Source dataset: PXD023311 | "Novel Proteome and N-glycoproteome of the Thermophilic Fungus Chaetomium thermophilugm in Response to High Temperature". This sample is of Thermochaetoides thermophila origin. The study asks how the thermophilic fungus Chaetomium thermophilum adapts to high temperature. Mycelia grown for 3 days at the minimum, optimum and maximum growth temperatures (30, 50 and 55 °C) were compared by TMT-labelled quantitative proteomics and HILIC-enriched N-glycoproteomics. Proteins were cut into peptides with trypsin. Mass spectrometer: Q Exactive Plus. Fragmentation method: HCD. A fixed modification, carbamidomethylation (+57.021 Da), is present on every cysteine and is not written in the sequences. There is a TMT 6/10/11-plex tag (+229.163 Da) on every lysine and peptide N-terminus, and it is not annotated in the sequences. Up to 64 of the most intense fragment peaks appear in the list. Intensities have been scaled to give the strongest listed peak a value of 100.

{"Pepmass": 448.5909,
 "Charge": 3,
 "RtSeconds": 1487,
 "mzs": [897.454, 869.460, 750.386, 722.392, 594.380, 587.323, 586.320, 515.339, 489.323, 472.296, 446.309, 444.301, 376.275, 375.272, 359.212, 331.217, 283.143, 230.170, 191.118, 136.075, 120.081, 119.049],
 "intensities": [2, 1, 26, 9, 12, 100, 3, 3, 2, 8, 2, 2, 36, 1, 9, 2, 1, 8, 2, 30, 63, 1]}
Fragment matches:
| m/z | ion |
|---|---|
| 376.275 | y1 |
| 594.380 | y3 |
| 359.212 | b1 |
| 472.296 | b2 |
| 587.323 | b3 |
| 750.386 | b4 |
| 897.454 | b5 |
| 331.217 | a1 |
| 444.301 | a2 |
| 722.392 | a4 |
| 869.460 | a5 |
| 120.081 | F immonium |
| 136.075 | Y immonium |
| 230.170 | intact tag |
Candidate peptides:
1) ELDYFAK, near certain
PTMs: only the fixed ones; Formula: C58[13C]8H100N10[15N]2O17; Calculated monoisotopic mass: 1342.7538 Da; Error: -2.2 ppm; Intensity explained: 95%; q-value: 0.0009; Protein's organism: Chaetomium thermophilum; Residues whose order the peaks leave open: none